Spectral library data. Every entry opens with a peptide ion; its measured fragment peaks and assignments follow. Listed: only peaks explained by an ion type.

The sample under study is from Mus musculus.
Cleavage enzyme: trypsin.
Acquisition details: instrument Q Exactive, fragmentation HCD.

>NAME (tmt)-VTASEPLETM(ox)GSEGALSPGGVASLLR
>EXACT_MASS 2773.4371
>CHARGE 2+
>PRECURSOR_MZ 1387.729
m/z,height,Ion
155.082,7,int. PG
175.119,14,y1
183.149,6,int. PL-28
211.144,2,int. PL
212.103,6,int. PGG
230.170,100,intact tag
242.113,2,int. SPG
301.244,35,a1
311.170,2,int. PGGV
329.239,42,b1
340.186,2,int. EPL
382.208,3,int. PGGVA
401.286,2,y3
402.291,3,a2
412.276,8,b2-18
430.287,32,b2
473.330,11,a3
483.312,7,b3-18
488.316,2,y4
501.324,28,b3
559.355,3,y5
560.361,9,a4
570.345,9,b4-18
588.356,31,b4
689.403,16,a5
699.386,6,b5-18
717.398,41,b5
772.463,2,y8
814.451,7,b6
869.522,17,y9
899.539,2,a7
927.535,7,b7
956.552,6,y10
1056.577,7,b8
1069.630,5,y11
1197.688,8,y13
1326.731,2,y14
1355.730,2,precursor-64^2+
Reliability: secure, 99%

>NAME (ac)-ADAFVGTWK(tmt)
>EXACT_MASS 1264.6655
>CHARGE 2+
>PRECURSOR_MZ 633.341
m/z,height,Ion
114.055,12,b1
120.081,10,imm F
159.077,3,int. GT
159.092,2,imm W
187.071,2,int. DA
191.118,1,int. AF-28
219.113,1,int. AF
219.149,5,int. FV-28
229.082,46,b2
230.170,20,intact tag
247.144,1,int. FV
272.124,43,a3
282.109,1,b3-18
288.135,2,int. TW
300.119,100,b3
334.140,1,int. DAF
351.712,2,y4-18^2+
359.250,1,y1-17
376.276,39,y1
419.193,2,a4
447.188,13,b4
545.328,1,y2-17
562.355,21,y2
645.393,1,y3-18
663.403,5,y3
702.414,8,y4-18
720.424,23,y4
801.484,2,y5-18
819.492,6,y5
Reliability: secure, 99%